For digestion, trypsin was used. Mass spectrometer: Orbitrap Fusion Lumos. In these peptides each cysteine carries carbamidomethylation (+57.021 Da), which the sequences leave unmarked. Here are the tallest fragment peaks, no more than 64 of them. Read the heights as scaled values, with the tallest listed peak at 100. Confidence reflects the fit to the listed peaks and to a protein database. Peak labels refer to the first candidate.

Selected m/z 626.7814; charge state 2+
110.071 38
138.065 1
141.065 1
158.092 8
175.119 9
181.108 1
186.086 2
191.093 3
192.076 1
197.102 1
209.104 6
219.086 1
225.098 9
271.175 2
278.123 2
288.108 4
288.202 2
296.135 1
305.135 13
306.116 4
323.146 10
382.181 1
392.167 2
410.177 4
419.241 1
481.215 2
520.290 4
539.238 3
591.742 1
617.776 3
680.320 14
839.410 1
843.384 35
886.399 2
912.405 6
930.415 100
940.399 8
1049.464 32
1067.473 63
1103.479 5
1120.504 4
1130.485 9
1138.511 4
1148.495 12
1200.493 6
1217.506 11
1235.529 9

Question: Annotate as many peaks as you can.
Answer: 930.415 = y7, 1067.473 = y8, 110.071 = imm. H, 843.384 = y6, 1049.464 = y8-H2O, 680.320 = y5, 305.135 = b3-H2O, 323.146 = b3, 225.098 = internal-HS, 175.119 = y1, 158.092 = a2, 912.405 = y7-H2O, 209.104 = internal-AH, 1138.511 = y9, 410.177 = b4, 306.116 = b3-NH3, 520.290 = y4, 1120.504 = y9-H2O, 617.776 = p-H2O 2+, 278.123 = internal-AHS-H2O, 392.167 = b4-H2O, 288.202 = y2, 271.175 = y2-NH3, 186.086 = b2, 382.181 = a4, 419.241 = y3, 181.108 = internal-AH-CO, 197.102 = internal-HS-CO, 296.135 = internal-AHS

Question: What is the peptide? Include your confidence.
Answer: NAHSYCTMIR
Match confidence: 0.99

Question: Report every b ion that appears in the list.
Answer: b2, b3 and b4.

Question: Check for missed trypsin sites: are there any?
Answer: None were missed.

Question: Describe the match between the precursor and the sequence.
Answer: That is an error of -0.5 ppm, since the calculated m/z is 626.7817.